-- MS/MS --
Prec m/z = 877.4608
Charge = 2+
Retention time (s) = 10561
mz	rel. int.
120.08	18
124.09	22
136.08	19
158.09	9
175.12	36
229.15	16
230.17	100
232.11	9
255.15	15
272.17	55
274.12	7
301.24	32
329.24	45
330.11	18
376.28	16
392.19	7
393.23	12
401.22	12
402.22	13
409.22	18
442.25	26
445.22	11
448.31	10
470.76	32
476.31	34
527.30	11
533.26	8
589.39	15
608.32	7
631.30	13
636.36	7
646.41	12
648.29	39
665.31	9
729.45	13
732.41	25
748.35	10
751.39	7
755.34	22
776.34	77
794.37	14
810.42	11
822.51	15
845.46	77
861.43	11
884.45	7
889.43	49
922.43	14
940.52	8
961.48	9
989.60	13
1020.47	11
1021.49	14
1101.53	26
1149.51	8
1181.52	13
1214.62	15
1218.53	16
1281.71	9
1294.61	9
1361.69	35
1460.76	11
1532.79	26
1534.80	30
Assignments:
ion	m/z
immonium F	120.08
immonium Y	136.08
y1-NH3+	158.09
y1+	175.12
cleaved tag	230.17
a1+	301.24
b1+	329.24
y3-NH3+	392.19
y3+	409.22
a2+	448.31
b2+	476.31
b3+	589.39
y10-NH3++	631.30
b4+	646.41
b5-CH4SO+	729.45
precursor-CH4SO++	845.46
b6+	940.52
y7+	961.48
b7-CH4SO+	989.60
y9-CH4SO+	1101.53
y10-CH4SO+	1214.62
b9-CH4SO+	1281.71
y11-CH4SO+	1361.69
Leading candidate: (tmt)-VFLGM(ox)FLYEYAR 99%
Modified residues: a TMT 6/10/11-plex tag on the N-terminus and oxidation on M5; Chemical formula: C82[13C]4H125N16[15N]O20S; Calculated mass: 1752.9112 Da; Matched intensity: 43%; Backbone bonds with an ion: 8 of 11; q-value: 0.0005; Cleavage: one end was not made by the enzyme; Residues whose order the peaks leave open: L7-E9, Y10-A11

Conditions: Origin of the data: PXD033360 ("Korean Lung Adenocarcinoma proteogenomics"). The sample comes from Homo sapiens. The sample: material: lung tissue; clinical group: never-smoker lung adenocarcinoma without EGFR or ALK alteration; extract: tryptic peptides, high-pH reversed-phase fraction, global proteome; fraction: 8. Proteins were cut into peptides with trypsin. Precursors were fragmented using HCD; instrument: Q Exactive.